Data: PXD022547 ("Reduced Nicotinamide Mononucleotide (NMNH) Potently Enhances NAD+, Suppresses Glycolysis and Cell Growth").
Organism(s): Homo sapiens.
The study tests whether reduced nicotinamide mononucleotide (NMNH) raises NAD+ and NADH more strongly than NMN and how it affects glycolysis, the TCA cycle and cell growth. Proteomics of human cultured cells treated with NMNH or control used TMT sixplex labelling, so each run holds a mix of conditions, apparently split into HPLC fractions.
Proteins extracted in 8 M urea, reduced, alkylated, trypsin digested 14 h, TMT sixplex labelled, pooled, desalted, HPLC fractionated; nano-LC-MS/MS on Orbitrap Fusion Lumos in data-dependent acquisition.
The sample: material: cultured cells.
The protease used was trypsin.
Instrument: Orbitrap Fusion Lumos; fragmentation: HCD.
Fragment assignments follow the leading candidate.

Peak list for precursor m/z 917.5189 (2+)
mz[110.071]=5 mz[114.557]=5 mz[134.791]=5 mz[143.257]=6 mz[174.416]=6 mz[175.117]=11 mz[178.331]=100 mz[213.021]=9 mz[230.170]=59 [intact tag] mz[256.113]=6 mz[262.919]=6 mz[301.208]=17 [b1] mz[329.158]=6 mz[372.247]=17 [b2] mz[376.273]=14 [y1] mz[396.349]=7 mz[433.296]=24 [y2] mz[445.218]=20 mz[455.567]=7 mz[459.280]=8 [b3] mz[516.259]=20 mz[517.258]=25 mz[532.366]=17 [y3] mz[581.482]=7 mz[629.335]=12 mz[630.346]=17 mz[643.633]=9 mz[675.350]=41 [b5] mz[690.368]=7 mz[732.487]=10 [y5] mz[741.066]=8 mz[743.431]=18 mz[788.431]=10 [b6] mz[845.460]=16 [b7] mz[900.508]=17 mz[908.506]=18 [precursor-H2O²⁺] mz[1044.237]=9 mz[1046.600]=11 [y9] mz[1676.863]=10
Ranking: {"[+229.1629]-AASTDLGAGETVVGK[+229.1629]": "99%"}
PTMs: a TMT 6/10/11-plex tag on the N-terminus and a TMT 6/10/11-plex tag on K15 | Mass error: -0.9 ppm | Cleavages seen: 10 of 14 | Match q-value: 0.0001 | Neutral mass: 1833.023 Da | Order not fixed by the main ion series: T4-D5, A8-E10, T11-V12